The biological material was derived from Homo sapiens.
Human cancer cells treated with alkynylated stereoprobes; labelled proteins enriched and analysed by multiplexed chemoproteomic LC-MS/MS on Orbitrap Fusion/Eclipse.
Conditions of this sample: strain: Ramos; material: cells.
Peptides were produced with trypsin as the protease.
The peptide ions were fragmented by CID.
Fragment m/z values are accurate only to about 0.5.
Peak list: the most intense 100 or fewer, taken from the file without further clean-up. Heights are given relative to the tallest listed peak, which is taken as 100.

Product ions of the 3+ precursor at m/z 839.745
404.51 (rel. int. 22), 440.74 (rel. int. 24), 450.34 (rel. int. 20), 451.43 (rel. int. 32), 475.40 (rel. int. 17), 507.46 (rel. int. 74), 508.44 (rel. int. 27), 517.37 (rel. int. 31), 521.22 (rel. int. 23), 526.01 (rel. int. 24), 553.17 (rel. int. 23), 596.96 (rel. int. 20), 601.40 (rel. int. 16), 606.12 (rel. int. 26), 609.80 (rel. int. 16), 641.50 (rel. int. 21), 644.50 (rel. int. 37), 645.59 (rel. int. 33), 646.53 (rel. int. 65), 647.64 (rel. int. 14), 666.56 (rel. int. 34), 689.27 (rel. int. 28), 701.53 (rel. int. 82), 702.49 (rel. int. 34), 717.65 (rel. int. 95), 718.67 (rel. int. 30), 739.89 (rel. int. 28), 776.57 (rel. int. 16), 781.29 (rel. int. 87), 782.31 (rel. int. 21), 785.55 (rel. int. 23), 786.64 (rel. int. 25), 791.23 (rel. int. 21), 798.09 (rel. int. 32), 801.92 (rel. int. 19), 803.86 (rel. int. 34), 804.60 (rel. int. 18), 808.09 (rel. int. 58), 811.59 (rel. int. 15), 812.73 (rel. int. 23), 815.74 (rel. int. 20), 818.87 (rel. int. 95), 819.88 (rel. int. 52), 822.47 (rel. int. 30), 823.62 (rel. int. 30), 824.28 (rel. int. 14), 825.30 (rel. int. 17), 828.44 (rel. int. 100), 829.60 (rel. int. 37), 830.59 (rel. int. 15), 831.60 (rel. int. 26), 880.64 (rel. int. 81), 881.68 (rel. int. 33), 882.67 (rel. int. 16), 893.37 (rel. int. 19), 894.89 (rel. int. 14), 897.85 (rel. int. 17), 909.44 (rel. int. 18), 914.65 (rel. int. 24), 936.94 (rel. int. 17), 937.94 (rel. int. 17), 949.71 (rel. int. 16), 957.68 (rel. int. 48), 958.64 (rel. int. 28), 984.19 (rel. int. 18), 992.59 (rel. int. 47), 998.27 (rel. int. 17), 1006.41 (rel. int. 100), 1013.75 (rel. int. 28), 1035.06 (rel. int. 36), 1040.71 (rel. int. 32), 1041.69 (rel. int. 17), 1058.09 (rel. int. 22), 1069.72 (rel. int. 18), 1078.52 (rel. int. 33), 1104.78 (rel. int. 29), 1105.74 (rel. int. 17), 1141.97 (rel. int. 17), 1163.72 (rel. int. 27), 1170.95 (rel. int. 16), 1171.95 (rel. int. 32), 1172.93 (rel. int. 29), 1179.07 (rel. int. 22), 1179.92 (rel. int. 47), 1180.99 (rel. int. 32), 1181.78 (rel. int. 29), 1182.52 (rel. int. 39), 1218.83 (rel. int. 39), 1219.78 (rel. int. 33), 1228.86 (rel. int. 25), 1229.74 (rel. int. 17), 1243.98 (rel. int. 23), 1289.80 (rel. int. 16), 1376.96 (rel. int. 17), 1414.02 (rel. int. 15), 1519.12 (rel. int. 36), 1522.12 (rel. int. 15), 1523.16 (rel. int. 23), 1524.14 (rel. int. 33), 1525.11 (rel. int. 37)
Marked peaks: b1 404.51, y4 450.34, y5 507.46, y5 isotope 508.44, y10²⁺ 553.17, y6 644.50, b3 646.53, b3 isotope 647.64, y13²⁺ 689.27, y7 701.53, y7 isotope 702.49, b4 717.65, b4 isotope 718.67, b11²⁺ 781.29, y8-H2O 811.59, y8 829.60, y8 isotope 830.59, b5 880.64, b5 isotope 881.68, b13²⁺ 909.44, y9 957.68, y9 isotope 958.64, b15²⁺ 1006.41, b6 1040.71, b6 isotope 1041.69, y10 1104.78, y10 isotope 1105.74, y11 1218.83, y11 isotope 1219.78, b8 1228.86, b8 isotope 1229.74, y12 1289.80, b10 1414.02
Peptide: [+304.2071]-VIEAYC[+57.0215]TSANFQQGHGSSTR
Probability correct: 0.99
Mods: a TMTpro tag on the N-terminus and carbamidomethylation on C6 | Monoisotopic mass: 2516.2039 Da | Bonds covered: 15 of 19 | From protein: Rho guanine nucleotide exchange factor 6 (ARHGEF6, Q15052) | Residues: 662-681 | Taxon: Homo sapiens | Observed mass: 2516.213 Da